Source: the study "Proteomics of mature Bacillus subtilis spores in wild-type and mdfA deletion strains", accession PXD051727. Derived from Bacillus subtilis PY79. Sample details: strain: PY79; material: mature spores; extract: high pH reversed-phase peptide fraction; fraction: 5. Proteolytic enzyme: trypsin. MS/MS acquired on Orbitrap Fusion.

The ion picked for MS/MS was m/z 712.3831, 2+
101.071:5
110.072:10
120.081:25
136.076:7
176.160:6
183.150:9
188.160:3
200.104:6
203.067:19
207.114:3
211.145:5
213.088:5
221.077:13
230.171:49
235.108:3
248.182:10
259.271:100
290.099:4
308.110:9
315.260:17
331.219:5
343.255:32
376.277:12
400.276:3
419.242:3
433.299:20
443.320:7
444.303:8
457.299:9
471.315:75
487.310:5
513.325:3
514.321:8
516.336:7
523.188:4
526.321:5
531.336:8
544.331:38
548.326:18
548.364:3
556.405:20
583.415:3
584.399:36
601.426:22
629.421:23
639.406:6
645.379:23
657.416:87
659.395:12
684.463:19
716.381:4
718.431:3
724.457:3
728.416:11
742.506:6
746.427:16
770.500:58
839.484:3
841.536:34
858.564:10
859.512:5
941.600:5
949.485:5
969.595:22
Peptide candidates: {"(tmt)-INSLIAQFSN(deam)S": "98%"}
Monoisotopic mass: 1422.7557 Da
Mass error: -2.9 ppm
Intensity explained: 46%
Cleavages seen: 9 of 10
Protein's organism: Bacillus subtilis
Measured neutral mass: 1422.752 Da
Order taken from the database: N10-S11
What each peak is: 221.077 y2 | 308.110 y3 | 343.255 b1 | 457.299 b2 | 544.331 b3 | 657.416 b4 | 770.500 b5 | 841.536 b6 | 969.595 b7 | 203.067 y2-18 | 290.099 y3-18 | 526.321 b3-18 | 639.406 b4-18 | 315.260 a1 | 516.336 a3 | 629.421 a4 | 742.506 a5 | 941.600 a7 | 101.071 imm. Q | 120.081 imm. F | 230.171 intact tag